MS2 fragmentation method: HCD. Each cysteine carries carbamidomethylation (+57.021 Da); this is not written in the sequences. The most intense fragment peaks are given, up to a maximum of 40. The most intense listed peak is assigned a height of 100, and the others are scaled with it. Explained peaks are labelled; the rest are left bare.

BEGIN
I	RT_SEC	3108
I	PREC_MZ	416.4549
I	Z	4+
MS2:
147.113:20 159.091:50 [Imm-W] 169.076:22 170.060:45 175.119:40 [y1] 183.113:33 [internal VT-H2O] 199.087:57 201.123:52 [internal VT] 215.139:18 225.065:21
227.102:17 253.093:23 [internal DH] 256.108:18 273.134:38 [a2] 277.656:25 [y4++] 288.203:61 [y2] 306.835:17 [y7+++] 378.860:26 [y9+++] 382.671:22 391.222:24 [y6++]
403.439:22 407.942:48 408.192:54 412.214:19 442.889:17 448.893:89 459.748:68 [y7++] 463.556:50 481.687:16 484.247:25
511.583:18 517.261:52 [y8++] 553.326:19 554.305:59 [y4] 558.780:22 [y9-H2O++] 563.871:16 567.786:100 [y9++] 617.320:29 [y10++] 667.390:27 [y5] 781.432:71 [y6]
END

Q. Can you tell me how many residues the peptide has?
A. Residues: 13.

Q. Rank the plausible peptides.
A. NWEVTDHNLHELR, 0.99

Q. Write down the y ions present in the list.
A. y1, y2, y4, y5, y6, y7, y8, y9 and y10.

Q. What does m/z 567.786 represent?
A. m/z 567.786 is identified as y9++, representing the last 9 residues (TDHNLHELR), charge 2+.

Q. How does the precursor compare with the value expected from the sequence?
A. Taking 416.4550 as the calculated m/z, the error equals -0.3 ppm.

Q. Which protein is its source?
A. U3 small nucleolar ribonucleoprotein protein IMP3 (IMP3, Q9NV31), residues 20 to 32.